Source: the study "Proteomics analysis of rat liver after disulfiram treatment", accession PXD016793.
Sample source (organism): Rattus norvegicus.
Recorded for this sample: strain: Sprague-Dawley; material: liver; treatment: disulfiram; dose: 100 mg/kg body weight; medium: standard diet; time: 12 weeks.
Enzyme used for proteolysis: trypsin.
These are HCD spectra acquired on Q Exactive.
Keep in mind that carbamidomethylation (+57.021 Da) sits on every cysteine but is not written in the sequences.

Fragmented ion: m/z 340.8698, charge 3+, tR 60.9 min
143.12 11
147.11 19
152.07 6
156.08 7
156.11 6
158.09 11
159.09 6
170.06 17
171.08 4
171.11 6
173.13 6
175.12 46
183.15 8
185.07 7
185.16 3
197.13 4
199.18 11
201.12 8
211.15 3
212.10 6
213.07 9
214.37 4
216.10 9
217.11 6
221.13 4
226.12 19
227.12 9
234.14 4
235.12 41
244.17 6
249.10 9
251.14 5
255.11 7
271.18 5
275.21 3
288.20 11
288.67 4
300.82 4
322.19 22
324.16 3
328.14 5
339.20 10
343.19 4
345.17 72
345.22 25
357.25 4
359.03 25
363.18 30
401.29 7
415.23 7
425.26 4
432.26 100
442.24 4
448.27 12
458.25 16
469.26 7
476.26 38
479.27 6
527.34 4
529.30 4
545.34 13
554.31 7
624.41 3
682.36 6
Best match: HPQLLSGIR - very strong, 99%
Mods: none
Theoretical neutral mass: 1019.5876 Da
Error: -0.0 ppm
Share of listed intensity explained: 62%
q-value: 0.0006
Protein: Adenosylhomocysteinase (Ahcy, P10760)
Species: Rattus norvegicus
Order not shown by the fragments: H1-P2
Annotated peaks: y4 432.26, b3-H2O 345.17, y1 175.12, b2 235.12, b4 476.26, b3 363.18, y3 345.22, int PQ 226.12, b4-H2O 458.25, y5 545.34, a4 448.27, y1-NH3 158.09, int GI-CO 143.12, y2 288.20, int PQL 339.20, int LS 201.12, y4-NH3 415.23, b2-H2O 217.11, int GI 171.11, int LS-CO 173.13, y2-NH3 271.18